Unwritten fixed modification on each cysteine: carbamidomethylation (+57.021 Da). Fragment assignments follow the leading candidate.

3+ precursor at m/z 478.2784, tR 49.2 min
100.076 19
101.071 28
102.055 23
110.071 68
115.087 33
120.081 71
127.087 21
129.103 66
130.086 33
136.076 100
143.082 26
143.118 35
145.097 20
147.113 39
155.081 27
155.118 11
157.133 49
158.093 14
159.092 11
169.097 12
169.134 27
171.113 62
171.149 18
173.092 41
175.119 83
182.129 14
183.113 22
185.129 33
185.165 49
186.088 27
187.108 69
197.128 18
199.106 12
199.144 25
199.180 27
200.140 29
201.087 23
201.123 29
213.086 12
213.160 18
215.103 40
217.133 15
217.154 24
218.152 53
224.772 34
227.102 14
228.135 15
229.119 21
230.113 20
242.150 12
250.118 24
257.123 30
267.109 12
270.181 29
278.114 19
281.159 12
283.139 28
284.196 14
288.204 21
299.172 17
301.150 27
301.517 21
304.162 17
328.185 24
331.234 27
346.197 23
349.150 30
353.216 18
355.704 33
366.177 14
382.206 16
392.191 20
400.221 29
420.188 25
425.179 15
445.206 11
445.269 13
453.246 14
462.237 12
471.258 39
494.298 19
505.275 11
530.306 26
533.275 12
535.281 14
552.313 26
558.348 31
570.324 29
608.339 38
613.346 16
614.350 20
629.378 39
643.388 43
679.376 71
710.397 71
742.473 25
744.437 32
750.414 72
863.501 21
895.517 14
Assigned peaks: 101.071 is immonium Q | 129.103 is y1-H2O | 130.086 is y1-NH3 | 136.076 is immonium Y | 145.097 is a2 | 147.113 is y1 | 155.081 is b2-H2O | 173.092 is b2 | 200.140 is y2-H2O | 201.123 is y2-NH3 | 218.152 is y2 | 257.123 is internal AAN | 270.181 is internal VAV | 283.139 is b3-H2O | 284.196 is internal AVL | 299.172 is internal QVA | 301.150 is b3 | 331.234 is y3 | 349.150 is internal ANY | 382.206 is b4-H2O | 400.221 is b4 | 420.188 is internal AANY | 453.246 is b5-H2O | 462.237 is internal ANYI | 471.258 is b5 | 494.298 is y4 | 552.313 is b6-H2O | 570.324 is b6 | 608.339 is y5 | 679.376 is y6 | 750.414 is y7 | 863.501 is y8
Candidate: ATQVAVLAANYIAK - confident, 99%
Molecular formula: C65H109N17O19
Calculated monoisotopic mass: 1431.8086 Da
Precursor error: +3.3 ppm
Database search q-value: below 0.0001
Protein match: Glycine dehydrogenase (decarboxylating) (gcvP, A0ABY6I1X6)
Organism: Streptomyces peucetius

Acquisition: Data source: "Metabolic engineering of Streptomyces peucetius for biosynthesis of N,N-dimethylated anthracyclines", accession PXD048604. organism=Streptomyces peucetius subsp. caesius. The proteins were cleaved with trypsin. Spectra were acquired by HCD fragmentation; the instrument was Q Exactive HF.